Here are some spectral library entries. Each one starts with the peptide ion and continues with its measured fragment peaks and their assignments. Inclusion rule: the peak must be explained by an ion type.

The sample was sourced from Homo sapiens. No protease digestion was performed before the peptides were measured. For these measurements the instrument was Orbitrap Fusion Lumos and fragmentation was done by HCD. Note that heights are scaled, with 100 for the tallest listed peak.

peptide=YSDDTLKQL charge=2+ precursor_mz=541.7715
x=136.076 y=100 (imm. Y)
x=223.108 y=37 (a2+)
x=919.472 y=27 (y8+)
x=832.441 y=23 (y7+)
x=251.102 y=18 (b2+)
x=388.256 y=15 (y3+)
x=902.447 y=12 (y8-NH3+)
x=242.150 y=10 (y2-H2O+)
x=951.441 y=8 (b8+)
x=132.102 y=8 (y1+)
x=815.415 y=8 (y7-NH3+)
x=260.160 y=8 (y2+)
x=717.414 y=7 (y6+)
x=243.134 y=7 (y2-NH3+)
x=332.109 y=7 (internal DDT)
x=242.186 y=6 (internal LK)
x=445.193 y=6 (internal DDTL)
x=677.280 y=5 (b6-H2O+)
x=901.467 y=5 (y8-H2O+)
x=501.340 y=5 (y4+)
x=933.431 y=5 (b8-H2O+)
x=419.141 y=5 (internal SDDT)
x=348.119 y=4 (b3-H2O+)
x=314.098 y=4 (internal DDT-H2O)
x=602.387 y=4 (y5+)
x=582.206 y=4 (b5+)
x=695.287 y=4 (b6+)
ID confidence: secure

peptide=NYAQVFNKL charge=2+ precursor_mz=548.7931
x=250.119 y=100 (a2+)
x=819.472 y=64 (y7+)
x=136.076 y=49 (imm. Y)
x=278.113 y=37 (b2+)
x=521.308 y=26 (y4+)
x=235.108 y=25 (internal YA)
x=207.113 y=22 (internal YA-CO)
x=349.150 y=22 (b3+)
x=620.378 y=19 (y5+)
x=748.435 y=17 (y6+)
x=731.410 y=15 (y6-NH3+)
x=374.240 y=14 (y3+)
x=260.197 y=14 (y2+)
x=243.145 y=12 (internal NK)
x=120.081 y=12 (imm. F)
x=299.171 y=11 (internal AQV)
x=802.447 y=10 (y7-NH3+)
x=200.103 y=8 (internal AQ)
x=261.087 y=7 (b2-NH3+)
x=390.214 y=6 (internal FNK)
x=332.124 y=6 (b3-NH3+)
x=262.118 y=5 (internal FN)
x=200.139 y=5 (internal QV-CO)
x=477.210 y=5 (b4+)
x=576.277 y=4 (b5+)
x=504.282 y=4 (y4-NH3+)
x=228.134 y=4 (internal QV)
x=331.141 y=4 (b3-H2O+)
ID confidence: secure

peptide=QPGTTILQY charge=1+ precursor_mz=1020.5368
x=1002.525 y=100 (prec-H2O+)
x=468.208 y=29 (b5-NH3+)
x=367.161 y=25 (b4-NH3+)
x=580.309 y=24 (b6-H2O+)
x=693.393 y=22 (b7-H2O+)
x=467.225 y=20 (b5-H2O+)
x=821.451 y=17 (b8-H2O+)
x=292.129 y=13 (y2-H2O+)
x=581.293 y=12 (b6-NH3+)
x=598.319 y=12 (b6+)
x=839.461 y=11 (b8+)
x=711.404 y=10 (b7+)
x=366.177 y=10 (b4-H2O+)
x=470.261 y=9 (internal PGTTI)
x=570.325 y=9 (a6+)
x=373.208 y=9 (internal GTTI)
x=310.140 y=8 (y2+)
x=357.176 y=8 (internal PGTT)
x=583.344 y=6 (internal PGTTIL)
x=256.129 y=6 (internal PGT)
x=485.237 y=6 (b5+)
x=892.482 y=5 (y8+)
x=694.379 y=5 (b7-NH3+)
x=355.234 y=5 (internal ILQ)
x=226.118 y=5 (b2+)
x=238.118 y=4 (internal PGT-H2O)
ID confidence: secure

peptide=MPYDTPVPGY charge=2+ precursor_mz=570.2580
x=336.155 y=100 (y3+)
x=155.081 y=27 (internal PG)
x=804.361 y=24 (b7+)
x=136.076 y=24 (imm. Y)
x=608.239 y=20 (b5+)
x=182.081 y=18 (y1+)
x=477.198 y=11 (internal PYDT)
x=786.350 y=10 (b7-H2O+)
x=776.365 y=10 (a7+)
x=376.151 y=9 (internal PYD)
x=673.316 y=8 (internal PYDTPV)
x=392.165 y=8 (b3+)
x=507.190 y=8 (b4+)
x=705.292 y=8 (b6+)
x=127.087 y=6 (internal PG-CO)
x=239.102 y=6 (y2+)
x=687.280 y=6 (b6-H2O+)
x=590.229 y=5 (b5-H2O+)
x=197.128 y=5 (internal PV)
x=298.176 y=3 (internal TPV)
ID confidence: secure